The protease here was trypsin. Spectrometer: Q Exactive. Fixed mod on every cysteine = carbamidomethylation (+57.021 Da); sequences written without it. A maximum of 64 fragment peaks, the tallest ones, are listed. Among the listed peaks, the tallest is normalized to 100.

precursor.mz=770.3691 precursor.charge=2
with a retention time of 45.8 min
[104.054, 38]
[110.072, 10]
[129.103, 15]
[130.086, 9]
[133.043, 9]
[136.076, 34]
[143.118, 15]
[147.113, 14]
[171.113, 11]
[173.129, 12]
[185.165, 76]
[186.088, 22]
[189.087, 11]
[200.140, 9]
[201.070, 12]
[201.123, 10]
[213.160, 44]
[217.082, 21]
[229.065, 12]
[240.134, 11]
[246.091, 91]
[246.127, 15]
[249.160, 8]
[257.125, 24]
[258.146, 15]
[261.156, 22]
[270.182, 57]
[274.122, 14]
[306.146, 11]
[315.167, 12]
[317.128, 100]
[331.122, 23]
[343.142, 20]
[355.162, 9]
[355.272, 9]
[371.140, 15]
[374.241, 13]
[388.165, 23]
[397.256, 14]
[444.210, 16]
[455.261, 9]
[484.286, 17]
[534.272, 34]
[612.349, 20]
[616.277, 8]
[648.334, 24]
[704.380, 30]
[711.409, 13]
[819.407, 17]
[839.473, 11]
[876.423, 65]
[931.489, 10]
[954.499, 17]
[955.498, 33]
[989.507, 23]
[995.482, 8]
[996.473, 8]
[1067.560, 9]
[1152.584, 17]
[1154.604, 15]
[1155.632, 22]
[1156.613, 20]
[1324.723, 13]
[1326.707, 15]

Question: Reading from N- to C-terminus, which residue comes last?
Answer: It is lysine (K).

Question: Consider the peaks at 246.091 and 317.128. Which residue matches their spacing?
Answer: They sit 71.037 apart, and that matches alanine (A) (residue mass 71.037).

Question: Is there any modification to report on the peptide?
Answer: Yes, it is modified: deamidation on N8.

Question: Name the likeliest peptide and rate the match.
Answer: {"MNAAYIGN(deam)GICINK": "98%"}

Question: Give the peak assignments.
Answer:
b(3): 317.13
b(2): 246.09
y(8): 876.42
imm. M: 104.05
y(4): 534.27
imm. Y: 136.08
y(6): 704.38
NAA internal: 257.13
b(4): 388.17
y(9): 989.51
NA internal: 186.09
y(2): 261.16
y(7): 819.41
y(10): 1152.58
y(1)-H2O: 129.10
IG-CO internal: 143.12
b(4)-NH3: 371.14
IC-CO internal: 246.13
IC internal: 274.12
y(1): 147.11
y(3): 374.24
b(2)-NH3: 229.07
AAY internal: 306.15
IG internal: 171.11
y(1)-NH3: 130.09
imm. C(cam): 133.04

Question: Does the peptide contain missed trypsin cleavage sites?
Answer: It has none.

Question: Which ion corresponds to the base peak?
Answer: That's b(3) at m/z 317.128, in other words the first 3 residues (MNA), charge 1+.